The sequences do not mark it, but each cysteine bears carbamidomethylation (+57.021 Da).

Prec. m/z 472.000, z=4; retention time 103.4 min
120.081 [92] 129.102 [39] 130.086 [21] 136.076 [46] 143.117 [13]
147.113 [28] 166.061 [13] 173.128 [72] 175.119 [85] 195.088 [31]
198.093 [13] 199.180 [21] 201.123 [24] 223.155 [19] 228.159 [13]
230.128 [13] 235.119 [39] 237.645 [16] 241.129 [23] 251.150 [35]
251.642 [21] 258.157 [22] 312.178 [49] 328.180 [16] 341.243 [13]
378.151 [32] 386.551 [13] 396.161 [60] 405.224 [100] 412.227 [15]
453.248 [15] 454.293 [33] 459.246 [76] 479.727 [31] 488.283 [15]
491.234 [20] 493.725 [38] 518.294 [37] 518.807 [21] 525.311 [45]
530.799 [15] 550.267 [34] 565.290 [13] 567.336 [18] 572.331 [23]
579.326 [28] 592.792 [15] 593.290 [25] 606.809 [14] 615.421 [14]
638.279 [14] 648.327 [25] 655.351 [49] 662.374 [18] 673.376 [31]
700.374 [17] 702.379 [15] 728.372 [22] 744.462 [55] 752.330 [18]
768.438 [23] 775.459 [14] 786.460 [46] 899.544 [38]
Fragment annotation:
y_1 +R 175.119
y_2 +H 312.178
y_3 +F 459.246
y_3²⁺ 230.128
y_4 +L 572.331
y_5 +T 673.376
y_6 +L 786.460
y_7 +L 899.544
y_8²⁺ +H 518.807
y_9²⁺ +P 567.336
b_2 +HG 195.088
b_4 +NS 396.161
b_7 +IEN 752.330
b_9²⁺ +PH 493.725
b_10²⁺ +L 550.267
b_11²⁺ +L 606.809
b_4-H2O 378.151
b_5-H2O 491.234
b_12-H2O²⁺ 648.327
int SI-CO 173.128
int SI 201.123
int HL-CO 223.155
int PH 235.119
int HL 251.150
F immonium 120.081
Possible sequences: {"HGNSIENPHLLTLFHR": "99%"}
Mods: none; Cleavages seen: 11 of 15; Source protein: DNA excision repair protein ERCC-5 (ERCC5, P28715); Protein positions: 46-61; Protein's organism: Homo sapiens; Observed mass: 1883.971 Da

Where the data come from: Source organism: Homo sapiens. Cleavage enzyme: trypsin. How were the ions fragmented? By HCD.